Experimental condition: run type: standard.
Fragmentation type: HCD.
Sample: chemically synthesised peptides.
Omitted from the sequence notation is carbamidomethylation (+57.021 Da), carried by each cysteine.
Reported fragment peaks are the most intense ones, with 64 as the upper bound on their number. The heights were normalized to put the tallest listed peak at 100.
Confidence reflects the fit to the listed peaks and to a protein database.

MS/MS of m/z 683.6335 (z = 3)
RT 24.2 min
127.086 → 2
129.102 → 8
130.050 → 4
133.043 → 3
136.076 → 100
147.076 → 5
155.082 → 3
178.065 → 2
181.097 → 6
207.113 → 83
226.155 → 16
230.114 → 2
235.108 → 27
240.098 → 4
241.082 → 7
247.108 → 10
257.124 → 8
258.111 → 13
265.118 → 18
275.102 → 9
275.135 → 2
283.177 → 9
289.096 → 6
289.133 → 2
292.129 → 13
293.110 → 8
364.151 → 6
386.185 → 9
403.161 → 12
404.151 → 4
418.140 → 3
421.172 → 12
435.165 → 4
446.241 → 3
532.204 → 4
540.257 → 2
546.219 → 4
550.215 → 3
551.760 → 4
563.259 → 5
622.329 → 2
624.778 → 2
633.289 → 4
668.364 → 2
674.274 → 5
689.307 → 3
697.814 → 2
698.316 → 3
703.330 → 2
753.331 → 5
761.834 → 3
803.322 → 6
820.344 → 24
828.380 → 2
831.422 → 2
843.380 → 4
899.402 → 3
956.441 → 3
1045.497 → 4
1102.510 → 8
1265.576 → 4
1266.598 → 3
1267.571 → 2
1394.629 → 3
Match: AYEYQEYGPKPCKCQQ
Est. probability: 0.99
Formula: C89H129N23O29S2; Error: +0.9 ppm; Bond coverage: 12 of 15; Order not fixed by the main ion series: A1-Y2, P9-K10, P11-C12
Annotated peaks:
int GP-CO 127.086
y1-NH3 130.050
immonium C(cam) 133.043
immonium Y 136.076
y1 147.076
int GP 155.082
a2 207.113
int PK 226.155
b2 235.108
y2-H2O 257.124
y2-NH3 258.111
y2 275.135
int GPK 283.177
int CQ 289.096
int CK 289.133
int YQ 292.129
b3 364.151
int KPC 386.185
int EYQ-H2O 403.161
y3-NH3 418.140
int EYQ 421.172
y3 435.165
int YGPK 446.241
int PCKC 546.219
int EYQE 550.215
y9++ 551.760
y4 563.259
y10-NH3++ 624.778
y10++ 633.289
int PCKCQ 674.274
y11-NH3++ 689.307
y11++ 697.814
y11++ isotope 698.316
y12-NH3++ 753.331
y12++ 761.834
y6-NH3 803.322
y6 820.344
y13++ 843.380
y8 1045.497
y9 1102.510
y10 1265.576
y11 1394.629